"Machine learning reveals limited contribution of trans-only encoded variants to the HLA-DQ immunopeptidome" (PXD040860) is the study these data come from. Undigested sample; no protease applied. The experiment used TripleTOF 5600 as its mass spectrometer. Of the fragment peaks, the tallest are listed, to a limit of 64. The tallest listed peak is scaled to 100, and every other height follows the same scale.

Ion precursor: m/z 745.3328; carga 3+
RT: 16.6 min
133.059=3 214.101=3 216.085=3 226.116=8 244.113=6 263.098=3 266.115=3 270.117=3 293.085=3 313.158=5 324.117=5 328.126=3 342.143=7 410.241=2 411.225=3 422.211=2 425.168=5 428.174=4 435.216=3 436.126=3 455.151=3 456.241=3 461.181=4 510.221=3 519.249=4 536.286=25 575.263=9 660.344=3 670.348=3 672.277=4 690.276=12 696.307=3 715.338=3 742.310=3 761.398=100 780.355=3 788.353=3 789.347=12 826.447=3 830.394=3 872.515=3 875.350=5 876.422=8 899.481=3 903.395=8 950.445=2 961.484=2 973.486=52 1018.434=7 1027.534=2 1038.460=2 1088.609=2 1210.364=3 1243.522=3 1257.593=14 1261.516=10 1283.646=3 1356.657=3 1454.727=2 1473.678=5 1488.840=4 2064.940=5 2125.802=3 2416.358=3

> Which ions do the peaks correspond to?
536.286 y4
761.398 y6
876.422 y7
973.486 y8
830.394 y14++
270.117 b3
428.174 b5
575.263 b6
690.276 b7
789.347 b8
903.395 b9
1018.434 b10
1261.516 b12
422.211 y3-NH3
519.249 y4-NH3
672.277 b7-H2O
1243.522 b12-H2O
313.158 int. PGAS
425.168 int. DPDP

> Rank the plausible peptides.
DPGASFDVNDQDPDPQPRYT
Match confidence: confident

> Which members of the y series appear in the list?
y4, y6, y7, y8 and y14.

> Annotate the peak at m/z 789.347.
m/z 789.347 is identified as b8, representing the first 8 residues (DPGASFDV), charge 1+.

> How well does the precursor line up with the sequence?
The deviation from the calculated m/z of 745.3259 is +9.2 ppm.

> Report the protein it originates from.
Furin (FURIN, P09958), residues 168 to 187.